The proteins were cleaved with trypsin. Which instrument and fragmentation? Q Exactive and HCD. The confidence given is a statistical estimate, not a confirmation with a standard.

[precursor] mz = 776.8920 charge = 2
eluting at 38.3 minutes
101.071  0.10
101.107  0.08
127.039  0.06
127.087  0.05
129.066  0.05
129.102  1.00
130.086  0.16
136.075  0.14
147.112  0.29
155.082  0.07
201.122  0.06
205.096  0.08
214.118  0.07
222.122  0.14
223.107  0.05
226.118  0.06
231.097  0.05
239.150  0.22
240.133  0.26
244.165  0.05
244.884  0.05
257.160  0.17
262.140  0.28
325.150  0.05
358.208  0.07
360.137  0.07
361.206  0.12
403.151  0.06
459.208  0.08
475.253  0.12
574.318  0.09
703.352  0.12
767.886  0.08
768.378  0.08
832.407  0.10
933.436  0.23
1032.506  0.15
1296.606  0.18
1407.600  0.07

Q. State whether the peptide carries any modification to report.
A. Modifications to report: none.

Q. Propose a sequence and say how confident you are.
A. KQTYVTEEVNVDK
Estimated confidence: confident
Runners-up: none close

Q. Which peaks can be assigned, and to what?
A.
  101.07 immonium Q
  101.11 a1
  129.10 y1-H2O
  130.09 y1-NH3
  136.08 immonium Y
  147.11 y1
  201.12 int. VT
  214.12 int. VN
  231.10 int. TE
  239.15 b2-H2O
  240.13 b2-NH3
  257.16 b2
  262.14 y2
  358.21 b3
  360.14 int. TEE
  361.21 y3
  459.21 int. VTEE
  475.25 y4
  574.32 y5
  703.35 y6
  767.89 precursor-H2O++
  768.38 precursor-NH3++
  832.41 y7
  933.44 y8
  1032.51 y9
  1296.61 y11

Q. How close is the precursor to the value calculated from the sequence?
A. A theoretical m/z of 776.8963 puts the error at -5.5 ppm.

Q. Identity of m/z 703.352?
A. m/z 703.352 is labelled y6, which refers to the last 6 residues (EVNVDK), charge 1+.